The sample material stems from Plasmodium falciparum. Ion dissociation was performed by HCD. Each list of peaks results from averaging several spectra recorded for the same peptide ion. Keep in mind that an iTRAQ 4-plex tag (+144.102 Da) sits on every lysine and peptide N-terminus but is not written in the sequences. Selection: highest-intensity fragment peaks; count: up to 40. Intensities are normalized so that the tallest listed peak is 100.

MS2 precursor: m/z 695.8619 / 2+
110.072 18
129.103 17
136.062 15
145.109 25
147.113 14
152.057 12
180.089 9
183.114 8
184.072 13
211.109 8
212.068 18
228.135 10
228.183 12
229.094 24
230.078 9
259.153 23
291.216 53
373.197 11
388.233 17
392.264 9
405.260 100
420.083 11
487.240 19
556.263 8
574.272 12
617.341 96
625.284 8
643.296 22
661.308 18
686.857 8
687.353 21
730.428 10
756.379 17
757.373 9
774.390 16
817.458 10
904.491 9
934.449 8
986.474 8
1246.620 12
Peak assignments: 291.216: y1 +K | 405.260: y2 +N | 617.341: y4 +PD | 730.428: y5 +L | 817.458: y6 +S | 904.491: y7 +S | 259.153: b1 +N | 373.197: b2 +N | 487.240: b3 +N | 574.272: b4 +S | 661.308: b5 +S | 774.390: b6 +L | 986.474: b8 +PD | 388.233: y2-NH3 | 556.263: b4-H2O | 643.296: b5-H2O | 756.379: b6-H2O | 686.857: precursor-H2O^2+ | 687.353: precursor-NH3^2+ | 229.094: internal-NN | 230.078: internal-DN | 145.109: tag ion | 757.373: b6-H2O isotope
What it could be:
  NNNSSLPDNK: very strong, 99%
Modifications: only the fixed ones
Molecular formula: C51[13C]6H95N17[15N]2O21
Matched intensity: 73%
Bond coverage: 8 of 9
Order not fixed by the main ion series: P7-D8